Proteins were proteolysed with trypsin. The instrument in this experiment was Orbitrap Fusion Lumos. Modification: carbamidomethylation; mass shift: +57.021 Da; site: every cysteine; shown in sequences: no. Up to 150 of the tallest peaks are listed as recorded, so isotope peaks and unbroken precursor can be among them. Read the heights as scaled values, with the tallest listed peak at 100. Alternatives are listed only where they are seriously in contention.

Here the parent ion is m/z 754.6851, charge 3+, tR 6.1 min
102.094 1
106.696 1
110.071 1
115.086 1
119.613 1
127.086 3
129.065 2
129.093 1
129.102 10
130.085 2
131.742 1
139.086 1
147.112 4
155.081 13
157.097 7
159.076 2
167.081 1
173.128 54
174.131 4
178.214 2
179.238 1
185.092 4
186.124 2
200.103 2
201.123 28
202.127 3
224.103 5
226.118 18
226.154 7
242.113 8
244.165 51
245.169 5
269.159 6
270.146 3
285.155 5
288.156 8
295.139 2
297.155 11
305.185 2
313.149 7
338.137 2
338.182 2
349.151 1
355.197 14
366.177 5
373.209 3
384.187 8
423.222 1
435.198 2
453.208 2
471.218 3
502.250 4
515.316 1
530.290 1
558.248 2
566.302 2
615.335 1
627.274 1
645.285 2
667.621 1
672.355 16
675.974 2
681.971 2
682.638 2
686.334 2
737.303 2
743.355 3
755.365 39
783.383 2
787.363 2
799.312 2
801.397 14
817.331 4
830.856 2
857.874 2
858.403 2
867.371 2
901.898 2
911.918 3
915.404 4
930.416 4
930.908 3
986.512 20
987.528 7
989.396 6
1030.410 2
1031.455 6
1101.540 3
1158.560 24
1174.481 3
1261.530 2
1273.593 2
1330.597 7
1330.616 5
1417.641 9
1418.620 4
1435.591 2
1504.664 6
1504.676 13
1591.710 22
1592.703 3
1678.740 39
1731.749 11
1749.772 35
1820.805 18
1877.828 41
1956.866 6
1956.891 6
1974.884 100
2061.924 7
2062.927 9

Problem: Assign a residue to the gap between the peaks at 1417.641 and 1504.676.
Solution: The residue matching the gap of 87.035 is serine (S), residue mass 87.032.

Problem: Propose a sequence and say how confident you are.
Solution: SLSPGAASSSSGDGDGKEGLEEPK (confident, 99%)

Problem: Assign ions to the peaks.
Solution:
m/z 127.086: int. PG-CO
m/z 129.065: int. GA
m/z 129.102: y1-H2O
m/z 130.085: y1-NH3
m/z 147.112: y1
m/z 155.081: int. PG
m/z 157.097: int. SP-CO
m/z 159.076: int. AS
m/z 167.081: int. SP-H2O
m/z 173.128: a2
m/z 174.131: a2 iso1
m/z 185.092: int. SP
m/z 186.124: int. GK
m/z 200.103: int. GAA
m/z 201.123: b2
m/z 202.127: b2 iso1
m/z 224.103: int. SPG-H2O
m/z 226.118: int. PGA
m/z 226.154: y2-H2O
m/z 242.113: int. SPG
m/z 244.165: y2
m/z 245.169: y2 iso1
m/z 270.146: b3-H2O
m/z 288.156: b3
m/z 297.155: int. PGAA
m/z 313.149: int. SPGA
m/z 355.197: y3-H2O
m/z 373.209: y3
m/z 384.187: int. PGAAS
m/z 471.218: int. PGAASS
m/z 502.250: y4
m/z 615.335: y5
m/z 672.355: y6
m/z 783.383: y7-H2O
m/z 801.397: y7
m/z 901.898: y19-H2O++
m/z 930.416: y20-H2O++
m/z 986.512: y9
m/z 1031.455: y22++
m/z 1101.540: y10
m/z 1158.560: y11
m/z 1273.593: y12
m/z 1330.616: y13
m/z 1417.641: y14
m/z 1504.676: y15
m/z 1591.710: y16
m/z 1592.703: y16 iso1
m/z 1678.740: y17
m/z 1731.749: y18-H2O
m/z 1749.772: y18
m/z 1820.805: y19
m/z 1877.828: y20
m/z 1956.866: y21-H2O
m/z 1974.884: y21
m/z 2061.924: y22
m/z 2062.927: y22 iso1